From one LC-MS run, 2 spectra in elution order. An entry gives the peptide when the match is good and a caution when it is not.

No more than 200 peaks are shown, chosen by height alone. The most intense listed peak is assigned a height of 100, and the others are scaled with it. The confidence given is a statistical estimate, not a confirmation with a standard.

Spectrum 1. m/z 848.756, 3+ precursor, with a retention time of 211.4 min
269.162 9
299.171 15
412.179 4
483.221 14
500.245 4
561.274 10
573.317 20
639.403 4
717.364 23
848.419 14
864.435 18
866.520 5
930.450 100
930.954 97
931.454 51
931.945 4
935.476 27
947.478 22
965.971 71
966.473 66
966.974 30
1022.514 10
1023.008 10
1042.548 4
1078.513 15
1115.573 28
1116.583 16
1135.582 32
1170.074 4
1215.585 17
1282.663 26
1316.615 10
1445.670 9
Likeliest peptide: GGSINAIAPGFIETHMTAAMPMGLR as its M+1 isotope - 90%
Fragment ions: 573.32 y5; 947.48 y9; 1078.51 y10; 1215.59 y11; 1316.62 y12; 1445.67 y13; 930.45 y17^2+; 965.97 y18^2+; 1022.51 y19^2+; 500.25 b6; 412.18 b5-NH3; 483.22 b6-NH3; 848.42 precursor^3+; 299.17 int. INA; 930.95 y17^2+ M+1; 931.45 y17^2+ M+2; 966.47 y18^2+ M+1; 966.97 y18^2+ M+2; 1023.01 y19^2+ M+1

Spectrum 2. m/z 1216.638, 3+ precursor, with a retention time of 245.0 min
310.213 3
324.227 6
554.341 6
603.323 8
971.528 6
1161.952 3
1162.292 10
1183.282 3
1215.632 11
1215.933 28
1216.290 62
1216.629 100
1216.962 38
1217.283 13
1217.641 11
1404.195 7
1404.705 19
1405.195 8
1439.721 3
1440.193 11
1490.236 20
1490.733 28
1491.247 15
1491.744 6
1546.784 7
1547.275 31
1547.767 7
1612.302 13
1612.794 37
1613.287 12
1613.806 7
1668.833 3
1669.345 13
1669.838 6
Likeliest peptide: VPIIMLTASSDEADRVIGLELGADDYLGKPFSPR as its M+2 isotope - 60%
Fragment ions: 603.32 y5; 1404.20 y26^2+; 1439.72 y27^2+; 1490.24 y28^2+; 1546.78 y29^2+; 1612.30 y30^2+; 1668.83 y31^2+; 310.21 b3; 554.34 b5; 1404.71 y13-H2O; 324.23 int. PII; 1490.73 y28^2+ M+1; 1491.25 y28^2+ M+2; 1491.74 y28^2+ M+3; 1547.28 y29^2+ M+1; 1547.77 y29^2+ M+2; 1612.79 y30^2+ M+1; 1613.29 y30^2+ M+2; 1669.35 y31^2+ M+1; 1669.84 y31^2+ M+2

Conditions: Taxonomy: Pseudomonas putida KT2440. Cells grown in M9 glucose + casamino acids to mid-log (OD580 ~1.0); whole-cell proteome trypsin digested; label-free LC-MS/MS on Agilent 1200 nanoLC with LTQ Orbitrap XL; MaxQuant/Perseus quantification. Sample details: strain: PaW85 (KT2440 isogenic); material: whole cells; genotype: rluA deletion; medium: M9 glucose + casamino acids; time: mid-log phase. Digested with trypsin. Measured on LTQ Orbitrap XL.